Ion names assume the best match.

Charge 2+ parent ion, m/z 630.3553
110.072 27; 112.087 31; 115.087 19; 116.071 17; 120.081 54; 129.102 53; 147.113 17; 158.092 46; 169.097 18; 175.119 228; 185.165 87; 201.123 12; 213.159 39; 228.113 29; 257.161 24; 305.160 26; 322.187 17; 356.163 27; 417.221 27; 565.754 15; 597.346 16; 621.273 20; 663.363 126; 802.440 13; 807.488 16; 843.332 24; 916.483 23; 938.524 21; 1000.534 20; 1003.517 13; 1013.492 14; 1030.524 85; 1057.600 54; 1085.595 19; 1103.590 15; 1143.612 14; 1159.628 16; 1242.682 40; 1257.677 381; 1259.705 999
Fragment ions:
y1 +R: 175.119
y2 +F: 322.187
y5 +PIM: 663.363
b2 +VL: 213.159
b5 +NNR: 597.346
b7 +PI: 807.488
b8 +M: 938.524
b9 +F: 1085.595
y1-NH3: 158.092
y2-NH3: 305.160
y6-NH3: 802.440
y7-NH3: 916.483
y8-NH3: 1030.524
y9-NH3: 1143.612
a2: 185.165
a9: 1057.600
parent: 1259.705
immonium R-NH3: 112.087
immonium F: 120.081
Peptide call: VLNNRPIMFR, 99%
Mods: none
Formula: C56H94N18O13S
Share of listed intensity explained: 70%
Bonds covered: 5 of 9
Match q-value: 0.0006
Observed mass: 1258.696 Da

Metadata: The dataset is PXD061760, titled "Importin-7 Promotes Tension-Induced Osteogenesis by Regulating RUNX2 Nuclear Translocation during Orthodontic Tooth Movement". Organism(s): Rattus norvegicus. The sample: material: bone marrow mesenchymal stem cells (lysate); pull-down: IgG control; extract: immunoprecipitate. The peptides result from digestion with trypsin. Note that the instrument was Q Exactive. Multiply charged fragments may be listed at their singly charged m/z, since the data were charge-deconvoluted.